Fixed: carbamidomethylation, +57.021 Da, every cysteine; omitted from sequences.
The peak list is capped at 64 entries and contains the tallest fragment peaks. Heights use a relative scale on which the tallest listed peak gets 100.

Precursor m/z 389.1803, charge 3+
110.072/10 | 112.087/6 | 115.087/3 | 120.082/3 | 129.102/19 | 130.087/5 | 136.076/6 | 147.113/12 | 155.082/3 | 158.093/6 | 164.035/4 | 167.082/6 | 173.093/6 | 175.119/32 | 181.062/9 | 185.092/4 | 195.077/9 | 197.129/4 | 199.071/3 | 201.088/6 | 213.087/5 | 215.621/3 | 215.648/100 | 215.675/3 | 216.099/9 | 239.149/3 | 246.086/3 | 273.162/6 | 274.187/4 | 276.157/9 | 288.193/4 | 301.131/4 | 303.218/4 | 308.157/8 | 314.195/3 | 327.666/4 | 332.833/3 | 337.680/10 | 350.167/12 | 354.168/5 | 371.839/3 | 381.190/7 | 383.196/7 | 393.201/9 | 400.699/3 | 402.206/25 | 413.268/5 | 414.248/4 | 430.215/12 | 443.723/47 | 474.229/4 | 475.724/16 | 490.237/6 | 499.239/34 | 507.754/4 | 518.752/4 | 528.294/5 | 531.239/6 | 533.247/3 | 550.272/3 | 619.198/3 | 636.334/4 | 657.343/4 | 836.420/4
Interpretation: SQM(ox)EEDVRR, confident, 99%
Calculated monoisotopic mass: 1164.5193 Da; Cleavages seen: 6 of 8; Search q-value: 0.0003
Peaks accounted for: 112.087 = R-NH3 immonium | 158.093 = y(1)-NH3+ | 175.119 = y(1)+ | 199.071 = b(2)-NH3+ | 215.648 = y(3)++ | 216.099 = b(2)+ | 273.162 = y(4)++ | 314.195 = y(2)-NH3+ | 337.680 = y(5)++ | 393.201 = y(6)-H2O++ | 402.206 = y(6)++ | 413.268 = y(3)-NH3+ | 443.723 = y(7)-CH4SO++ | 475.724 = y(7)++ | 528.294 = y(4)-NH3+ | 531.239 = y(8)-NH3++

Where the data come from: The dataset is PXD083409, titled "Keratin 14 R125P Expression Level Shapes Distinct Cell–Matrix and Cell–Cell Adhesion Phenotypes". In terms of species, the sample is from Homo sapiens. Recorded for this sample: material: integrin adhesion complexes from keratinocytes; time: 72 h culture; extract: DTBP-crosslinked integrin adhesion complex isolation, in-gel trypsin digestion. Protein cleavage by trypsin. The experiment used Q Exactive HF as its mass spectrometer.